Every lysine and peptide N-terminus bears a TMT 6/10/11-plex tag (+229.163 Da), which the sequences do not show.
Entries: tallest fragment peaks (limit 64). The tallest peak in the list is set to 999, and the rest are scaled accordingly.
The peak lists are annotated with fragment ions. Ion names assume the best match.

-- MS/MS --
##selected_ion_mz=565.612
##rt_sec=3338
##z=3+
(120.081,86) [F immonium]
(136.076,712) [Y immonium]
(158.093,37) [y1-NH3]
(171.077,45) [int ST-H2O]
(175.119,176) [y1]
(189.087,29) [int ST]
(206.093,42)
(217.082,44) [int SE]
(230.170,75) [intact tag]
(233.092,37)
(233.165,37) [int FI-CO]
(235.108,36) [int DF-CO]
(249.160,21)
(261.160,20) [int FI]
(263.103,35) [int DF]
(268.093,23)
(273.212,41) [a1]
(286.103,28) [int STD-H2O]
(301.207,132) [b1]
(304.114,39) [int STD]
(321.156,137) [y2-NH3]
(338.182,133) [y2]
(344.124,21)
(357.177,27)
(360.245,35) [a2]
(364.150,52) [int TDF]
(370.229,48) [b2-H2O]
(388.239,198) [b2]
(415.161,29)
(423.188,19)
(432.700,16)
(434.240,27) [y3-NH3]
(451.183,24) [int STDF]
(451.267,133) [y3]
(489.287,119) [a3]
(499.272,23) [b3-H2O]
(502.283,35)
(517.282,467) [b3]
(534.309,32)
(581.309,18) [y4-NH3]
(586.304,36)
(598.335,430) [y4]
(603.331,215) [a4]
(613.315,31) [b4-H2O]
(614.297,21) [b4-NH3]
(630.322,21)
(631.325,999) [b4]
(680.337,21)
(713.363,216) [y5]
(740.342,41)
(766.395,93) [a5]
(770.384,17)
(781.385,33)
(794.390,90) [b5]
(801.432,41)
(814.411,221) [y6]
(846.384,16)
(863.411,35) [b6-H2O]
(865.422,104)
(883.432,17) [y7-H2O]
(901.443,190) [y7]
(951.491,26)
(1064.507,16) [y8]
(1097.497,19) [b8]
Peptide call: ASENYSTDFIYR
ID confidence: 0.99
Modified residues: only the fixed ones | Formula: C73[13C]4H112N17[15N]O25 | Bonds covered: 11 of 11 | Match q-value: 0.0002 | Residues the ladder does not order: none

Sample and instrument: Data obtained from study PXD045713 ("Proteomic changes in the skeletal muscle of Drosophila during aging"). The sample derives from Drosophila melanogaster. Sample conditions: run type: fraction series; strain: w1118; material: thorax (skeletal muscle), male; mixed conditions: age 1 week and 8 weeks; fraction: 10. The enzyme used for digestion was trypsin. Instrument = Orbitrap Fusion; fragmentation = HCD.